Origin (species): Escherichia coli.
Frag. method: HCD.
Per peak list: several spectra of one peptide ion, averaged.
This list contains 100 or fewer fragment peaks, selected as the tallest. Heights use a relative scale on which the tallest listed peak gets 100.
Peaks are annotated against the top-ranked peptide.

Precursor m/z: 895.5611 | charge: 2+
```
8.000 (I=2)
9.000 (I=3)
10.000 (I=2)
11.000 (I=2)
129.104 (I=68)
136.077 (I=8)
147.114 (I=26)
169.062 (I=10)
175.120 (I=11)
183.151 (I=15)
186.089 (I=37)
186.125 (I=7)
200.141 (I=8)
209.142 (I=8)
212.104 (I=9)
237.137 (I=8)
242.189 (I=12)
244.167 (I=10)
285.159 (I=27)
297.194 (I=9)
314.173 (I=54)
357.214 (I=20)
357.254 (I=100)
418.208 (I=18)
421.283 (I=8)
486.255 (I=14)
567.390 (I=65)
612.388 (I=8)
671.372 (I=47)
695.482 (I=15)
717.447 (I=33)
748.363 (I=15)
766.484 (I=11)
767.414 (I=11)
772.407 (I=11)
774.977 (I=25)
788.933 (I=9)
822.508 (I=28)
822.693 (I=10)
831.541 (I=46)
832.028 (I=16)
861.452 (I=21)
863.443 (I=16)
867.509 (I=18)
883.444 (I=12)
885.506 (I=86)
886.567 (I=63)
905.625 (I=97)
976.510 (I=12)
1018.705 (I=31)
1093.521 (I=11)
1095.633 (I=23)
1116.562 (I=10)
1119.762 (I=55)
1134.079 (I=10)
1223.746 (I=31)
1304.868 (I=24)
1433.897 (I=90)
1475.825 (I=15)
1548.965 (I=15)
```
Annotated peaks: 147.11: y1, 357.25: y3, 567.39: y5, 695.48: y6, 905.63: y8, 1018.71: y9, 1119.76: y10, 1304.87: y12, 1548.97: y14, 774.98: y14++, 831.54: y15++, 242.19: b2, 357.21: b3, 486.26: b4, 671.37: b6, 772.41: b7, 885.51: b8, 1095.63: b10, 1223.75: b11, 612.39: b11++, 1433.90: b13, 717.45: b13++, 822.51: b15++, 129.10: y1-H2O, 766.48: y14-NH3++, 867.51: b8-H2O, 886.57: p-H2O++, 186.13: internal-GK, 421.28: internal-PLPL
Call: KLDEGKTLPLKPLPLK
P(correct): 0.99
Monoisotopic mass: 1789.1077 Da | Matched intensity: 73% | Bond coverage: 11 of 15 | Species: Escherichia coli | Residues whose order the peaks leave open: G5-K6, P9-L10, P12-L13, P14-L15